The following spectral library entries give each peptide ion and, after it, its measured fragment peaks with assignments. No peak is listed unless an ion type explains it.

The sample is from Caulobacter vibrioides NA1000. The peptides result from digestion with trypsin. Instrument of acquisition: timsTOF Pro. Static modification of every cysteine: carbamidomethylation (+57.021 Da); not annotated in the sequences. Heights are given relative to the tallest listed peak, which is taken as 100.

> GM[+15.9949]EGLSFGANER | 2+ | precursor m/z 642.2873
270.109 10 b3-CH4SO
282.143 11 EGL-H2O internal
300.153 6 EGL internal
334.106 24 b3
391.130 11 b4
418.200 19 y3
476.215 7 a5
486.205 9 b5-H2O
504.208 6 b5
546.263 50 y5
591.243 12 b6
610.286 28 precursor-CH4SO²⁺
633.283 11 precursor-H2O²⁺
693.329 44 y6
780.363 100 y7
893.453 6 y8
950.476 49 y9
1061.505 7 y10-H2O
1079.510 29 y10
Certainty: confident, 99%